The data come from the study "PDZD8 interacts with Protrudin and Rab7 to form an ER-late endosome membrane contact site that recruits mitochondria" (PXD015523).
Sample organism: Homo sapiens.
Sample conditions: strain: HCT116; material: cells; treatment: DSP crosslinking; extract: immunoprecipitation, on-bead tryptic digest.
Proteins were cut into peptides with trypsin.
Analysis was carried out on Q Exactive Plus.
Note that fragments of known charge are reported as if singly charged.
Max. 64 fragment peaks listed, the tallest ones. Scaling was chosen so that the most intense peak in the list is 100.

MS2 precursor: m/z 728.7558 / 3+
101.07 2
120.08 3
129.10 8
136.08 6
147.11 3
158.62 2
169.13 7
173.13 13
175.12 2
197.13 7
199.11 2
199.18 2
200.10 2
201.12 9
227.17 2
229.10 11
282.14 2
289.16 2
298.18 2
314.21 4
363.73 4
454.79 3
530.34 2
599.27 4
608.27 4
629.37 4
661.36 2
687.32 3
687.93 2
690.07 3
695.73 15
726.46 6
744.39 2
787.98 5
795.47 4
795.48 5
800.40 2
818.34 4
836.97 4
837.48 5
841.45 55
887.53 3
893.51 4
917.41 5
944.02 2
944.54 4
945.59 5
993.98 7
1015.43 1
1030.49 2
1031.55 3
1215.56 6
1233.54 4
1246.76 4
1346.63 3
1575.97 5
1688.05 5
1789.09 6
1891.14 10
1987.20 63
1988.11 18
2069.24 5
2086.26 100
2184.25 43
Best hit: VPTTLSIKPLGAIS[Phospho]PVLNRK
Est. probability: 98%
Theoretical neutral mass: 2183.2443 Da | Share of listed intensity explained: 42% | Species: Homo sapiens
Assignments:
* 129.10 = y1-H2O
* 147.11 = y1
* 169.13 = a2
* 197.13 = b2
* 298.18 = b3
* 314.21 = internal LSI
* 363.73 = y6++
* 454.79 = y8-H3PO4++
* 530.34 = y4
* 687.93 = y13-H3PO4++
* 695.73 = y19+++
* 726.46 = y6
* 787.98 = y15-H3PO4++
* 795.48 = y7-H3PO4
* 836.97 = y15++
* 893.51 = y16++
* 945.59 = y18-H3PO4++
* 1246.76 = y12-H3PO4
* 1688.05 = y16-H3PO4
* 1789.09 = y17-H3PO4
* 1987.20 = y19-H3PO4
* 1988.11 = y18
* 2184.25 = prec